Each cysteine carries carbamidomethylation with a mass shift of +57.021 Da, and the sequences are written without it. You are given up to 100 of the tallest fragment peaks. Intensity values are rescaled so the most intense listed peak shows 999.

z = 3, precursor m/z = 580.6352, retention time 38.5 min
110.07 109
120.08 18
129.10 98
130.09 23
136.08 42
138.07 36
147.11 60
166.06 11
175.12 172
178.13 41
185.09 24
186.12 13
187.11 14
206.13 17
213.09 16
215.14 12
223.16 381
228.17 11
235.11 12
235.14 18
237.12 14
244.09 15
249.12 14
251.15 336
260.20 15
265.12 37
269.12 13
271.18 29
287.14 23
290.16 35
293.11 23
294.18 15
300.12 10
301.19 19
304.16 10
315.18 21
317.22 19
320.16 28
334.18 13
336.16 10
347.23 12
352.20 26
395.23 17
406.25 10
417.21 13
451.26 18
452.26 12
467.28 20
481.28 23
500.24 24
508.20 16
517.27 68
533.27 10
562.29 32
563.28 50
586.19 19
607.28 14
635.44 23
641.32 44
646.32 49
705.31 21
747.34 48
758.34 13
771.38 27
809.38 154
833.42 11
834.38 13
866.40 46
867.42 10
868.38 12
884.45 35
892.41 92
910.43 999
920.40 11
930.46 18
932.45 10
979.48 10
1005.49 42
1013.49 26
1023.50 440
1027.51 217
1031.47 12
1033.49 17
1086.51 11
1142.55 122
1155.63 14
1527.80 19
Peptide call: DPSSVVKPPKGDEASAR
How sure: strong
Elemental formula: C73H122N22O27
Bond coverage: 9 of 16
Source protein: Serine/threonine-protein phosphatase PGAM5, mitochondrial (g.17149, A0A1B6EXN2)
Neutral mass: 1738.884 Da
Order not fixed by the main ion series: D1-P2, S4-V6, G11-D12, E13-A16
Annotated peaks: 175.12 (y1), 533.27 (y5), 705.31 (y7), 833.42 (y8), 417.21 (y8²⁺), 930.46 (y9), 1027.51 (y10), 1155.63 (y11), 1527.80 (y15), 213.09 (b2), 300.12 (b3), 315.18 (y3-H2O), 185.09 (a2)
Looks chimeric with: HLTYENVER [z=2] - 251.15 (b2), 304.16 (y2), 352.20 (b3), 517.27 (y4), 646.32 (y5), 809.38 (y6), 910.43 (y7), 1023.50 (y8)

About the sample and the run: Experimental condition: organism: Cuerna striata; material: spermatostyles (pooled from several males); extract: SDS-PAGE gel slice, in-gel tryptic digest; fraction: gel slice 4. The peptides come from proteins digested with trypsin. Tandem mass spectra were obtained on Orbitrap Fusion Lumos.